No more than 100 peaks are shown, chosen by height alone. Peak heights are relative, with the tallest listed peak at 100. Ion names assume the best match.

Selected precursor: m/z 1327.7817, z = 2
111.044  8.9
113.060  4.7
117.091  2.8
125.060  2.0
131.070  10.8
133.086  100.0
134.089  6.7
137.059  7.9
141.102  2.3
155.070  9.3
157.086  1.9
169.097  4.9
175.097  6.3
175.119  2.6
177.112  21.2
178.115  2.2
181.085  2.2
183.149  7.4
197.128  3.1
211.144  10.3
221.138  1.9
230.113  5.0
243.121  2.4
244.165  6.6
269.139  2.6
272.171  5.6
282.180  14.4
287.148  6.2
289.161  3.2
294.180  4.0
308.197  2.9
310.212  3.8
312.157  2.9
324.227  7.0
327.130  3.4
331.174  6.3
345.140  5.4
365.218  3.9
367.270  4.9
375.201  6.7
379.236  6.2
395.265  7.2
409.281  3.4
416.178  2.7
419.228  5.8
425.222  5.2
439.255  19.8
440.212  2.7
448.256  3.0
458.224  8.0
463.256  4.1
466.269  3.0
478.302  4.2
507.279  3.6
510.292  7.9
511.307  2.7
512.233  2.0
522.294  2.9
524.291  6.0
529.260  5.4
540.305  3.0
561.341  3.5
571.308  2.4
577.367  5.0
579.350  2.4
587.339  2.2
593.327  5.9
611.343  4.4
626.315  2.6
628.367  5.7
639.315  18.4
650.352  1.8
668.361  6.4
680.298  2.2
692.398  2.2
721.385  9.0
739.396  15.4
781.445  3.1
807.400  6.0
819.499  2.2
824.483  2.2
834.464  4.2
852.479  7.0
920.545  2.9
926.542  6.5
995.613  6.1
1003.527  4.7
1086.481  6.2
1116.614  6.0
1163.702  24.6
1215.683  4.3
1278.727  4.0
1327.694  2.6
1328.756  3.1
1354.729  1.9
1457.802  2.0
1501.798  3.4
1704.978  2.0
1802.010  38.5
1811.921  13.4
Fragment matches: none made
Interpretation: unknown

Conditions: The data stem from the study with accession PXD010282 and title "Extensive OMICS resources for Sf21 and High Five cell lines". Species listed for the study: Spodoptera frugiperda and Trichoplusia ni. Conditions of this sample: strain: Sf21; material: cells; extract: tryptic peptides, high pH reversed-phase prefractionated; method: MaxQuant Andromeda peak list, HCD FTMS. Proteolysis was carried out with trypsin. Where isotope peaks gave a fragment's charge, it was converted to its singly charged m/z.